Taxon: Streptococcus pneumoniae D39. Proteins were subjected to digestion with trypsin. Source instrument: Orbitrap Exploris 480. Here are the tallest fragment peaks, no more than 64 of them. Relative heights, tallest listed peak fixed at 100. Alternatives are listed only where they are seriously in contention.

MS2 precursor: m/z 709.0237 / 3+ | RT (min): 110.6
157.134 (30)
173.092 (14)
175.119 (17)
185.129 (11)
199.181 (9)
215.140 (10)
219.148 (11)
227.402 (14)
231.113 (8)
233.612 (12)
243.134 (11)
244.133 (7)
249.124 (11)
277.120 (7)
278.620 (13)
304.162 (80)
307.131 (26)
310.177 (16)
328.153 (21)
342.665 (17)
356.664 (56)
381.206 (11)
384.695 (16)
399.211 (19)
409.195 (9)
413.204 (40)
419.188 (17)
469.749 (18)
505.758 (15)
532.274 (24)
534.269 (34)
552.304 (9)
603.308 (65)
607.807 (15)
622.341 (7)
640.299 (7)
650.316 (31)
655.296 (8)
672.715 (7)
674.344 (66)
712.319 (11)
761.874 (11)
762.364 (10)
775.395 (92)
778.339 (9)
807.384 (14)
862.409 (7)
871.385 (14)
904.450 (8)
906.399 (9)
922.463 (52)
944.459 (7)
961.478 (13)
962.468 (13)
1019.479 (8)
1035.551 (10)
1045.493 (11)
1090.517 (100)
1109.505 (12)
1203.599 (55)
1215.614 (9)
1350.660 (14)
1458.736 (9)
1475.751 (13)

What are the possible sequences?
ALQEAHPDVEIFTAALDER
Reliability: 0.99

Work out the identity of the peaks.
- a2, 157.134
- internal TA, 173.092
- y1, 175.119
- b2, 185.129
- internal EI-28, 215.140
- internal FT-18, 231.113
- internal EI, 243.134
- internal FT, 249.124
- y2, 304.162
- y3, 419.188
- y4, 532.274
- y5, 603.308
- b6, 650.316
- y6, 674.344
- b14^2+, 761.874
- y7, 775.395
- b8, 862.409
- y8-18, 904.450
- y8, 922.463
- b9-17, 944.459
- b9, 961.478
- y17-17^2+, 962.468
- y9, 1035.551
- b10, 1090.517
- b11, 1203.599
- b12, 1350.660
- y13-17, 1458.736
- y13, 1475.751

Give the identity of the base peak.
The signal at m/z 1090.517 corresponds to b10, namely the first 10 residues (ALQEAHPDVE), charge 1+.